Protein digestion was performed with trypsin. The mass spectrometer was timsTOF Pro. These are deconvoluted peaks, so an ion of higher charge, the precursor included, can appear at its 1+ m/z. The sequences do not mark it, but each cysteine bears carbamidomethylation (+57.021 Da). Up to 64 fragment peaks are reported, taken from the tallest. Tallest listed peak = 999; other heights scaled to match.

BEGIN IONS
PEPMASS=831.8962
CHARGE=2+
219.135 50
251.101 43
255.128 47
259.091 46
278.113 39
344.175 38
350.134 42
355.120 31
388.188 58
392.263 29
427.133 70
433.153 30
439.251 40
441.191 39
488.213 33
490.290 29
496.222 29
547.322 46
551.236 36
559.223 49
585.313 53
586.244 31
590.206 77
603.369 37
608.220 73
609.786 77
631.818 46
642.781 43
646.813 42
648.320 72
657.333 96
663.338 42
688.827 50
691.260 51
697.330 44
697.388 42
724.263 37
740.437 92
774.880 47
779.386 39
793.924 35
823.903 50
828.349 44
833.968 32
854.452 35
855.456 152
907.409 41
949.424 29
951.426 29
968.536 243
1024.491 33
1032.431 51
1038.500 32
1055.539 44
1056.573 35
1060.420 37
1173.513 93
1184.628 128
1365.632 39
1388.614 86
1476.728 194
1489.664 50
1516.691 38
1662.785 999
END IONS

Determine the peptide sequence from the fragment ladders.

The precursor at m/z 831.8962 with charge 2+ has a neutral mass of 1661.778 Da.

y ladder, read from the C-terminal end, beginning with water plus a proton (19.018):
y? 490.290: +471.272 = a gap (residues unknown)
y? 603.369: +113.079 = L/I
y? 740.437: +137.068 = H
y? 855.456: +115.019 = D
y? 968.536: +113.080 = L/I
y? 1184.628: +216.092 = possibly D + T, or E + S
y? 1476.728: +292.100 = possibly E + Y
Beyond the last y ion, up to the whole peptide (MH+): 186.06 = possibly A + D, or E + G

b ions in order from the N-terminus, measured from a proton (1.007):
b? 350.134: +349.127 = possibly W + Y
b? 608.220: +258.086 = a gap consistent with E + E
b? 1060.420: +452.200 = a gap (residues unknown)
b? 1173.513: +113.093 = L/I
b? 1516.691: +343.178 = a gap (residues unknown)
From the last b ion to the whole peptide (MH+ - H2O): 128.08 = K

Joining the ladders at b 350.134 and y 1476.728: 163.07 = Y
Joining the ladders at b 350.134 and y 1184.628: 129.03 = E
Joining the ladders at b 608.220 and y 1184.628: 129.06 = E
Joining the ladders at b 608.220 and y 968.536: 87.04 = S

Putting the steps together: [186.06 Da]YEESLDHL[343.178 Da]K. This is not a full sequence. Mass does not tell L from I, so L stands for either.

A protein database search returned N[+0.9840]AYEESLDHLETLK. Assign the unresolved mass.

- N[+0.9840]A: calculated 186.064, observed 186.06
- ETL: calculated 343.174, observed 343.178
Peptide mass: 1661.778 Da (calculated).

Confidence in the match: probable
Annotated peaks: 350.134 [b(3)+], 490.290 [y(4)+], 590.206 [b(5)-H2O+], 603.369 [y(5)+], 608.220 [b(5)+], 642.781 [b(11)-H2O++], 648.320 [y(11)-H2O++], 657.333 [y(11)++], 740.437 [y(6)+], 855.456 [y(7)+], 968.536 [y(8)+], 1032.431 [a(9)+], 1060.420 [b(9)+], 1173.513 [b(10)+], 1184.628 [y(10)+], 1476.728 [y(12)+], 1516.691 [b(13)+], 1662.785 [precursor+]